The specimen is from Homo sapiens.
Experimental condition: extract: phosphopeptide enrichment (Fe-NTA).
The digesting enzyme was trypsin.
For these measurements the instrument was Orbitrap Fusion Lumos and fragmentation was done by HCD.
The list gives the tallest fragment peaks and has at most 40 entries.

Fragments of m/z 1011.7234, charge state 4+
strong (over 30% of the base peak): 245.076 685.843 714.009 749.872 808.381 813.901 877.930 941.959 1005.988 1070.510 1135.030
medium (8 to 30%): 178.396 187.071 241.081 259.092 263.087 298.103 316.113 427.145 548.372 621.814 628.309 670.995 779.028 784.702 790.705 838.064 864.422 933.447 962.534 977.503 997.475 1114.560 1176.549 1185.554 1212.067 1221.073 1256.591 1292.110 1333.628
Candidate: [TMTpro]-AAC[Carbamidomethyl]EQLHQQQQQQQEETAAATLLLQGEEEGEED
Confidence: 99%
Mods: a TMTpro tag on the N-terminus and carbamidomethylation on C3
Theoretical neutral mass: 4042.8623 Da
Error: +0.6 ppm
Share of listed intensity explained: 79%
Backbone bonds with an ion: 17 of 32
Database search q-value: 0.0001
Protein: Transcriptional activator protein Pur-alpha (PURA, Q00577)
Position in protein: 290-322
Taxon: Homo sapiens
Neutral mass: 4042.864 Da
Order not shown by the fragments: A1-Q5, T21-E31, E32-D33
Fragment assignments: b(13)²⁺ at 941.959; b(12)²⁺ at 877.930; y(2)-H2O at 245.076; b(14)²⁺ at 1005.988; b(11)²⁺ at 813.901; b(10)²⁺ at 749.872; b(16)²⁺ at 1135.030; b(15)²⁺ at 1070.510; b(9)²⁺ at 685.843; internal EE-H2O at 241.081; b(19)²⁺ at 1256.591; b(18)²⁺ at 1221.073; internal GE at 187.071; b(17)²⁺ at 1185.554; internal GEE at 316.113; b(21)-H2O²⁺ at 1333.628; internal GEE-H2O at 298.103; internal EE at 259.092; y(2) at 263.087; b(6) at 977.503; b(20)²⁺ at 1292.110; b(7) at 1114.560; b(17)-H2O²⁺ at 1176.549; b(18)-H2O²⁺ at 1212.067; b(14)-NH3²⁺ at 997.475; b(8)²⁺ at 621.814; b(13)-NH3²⁺ at 933.447; b(5) at 864.422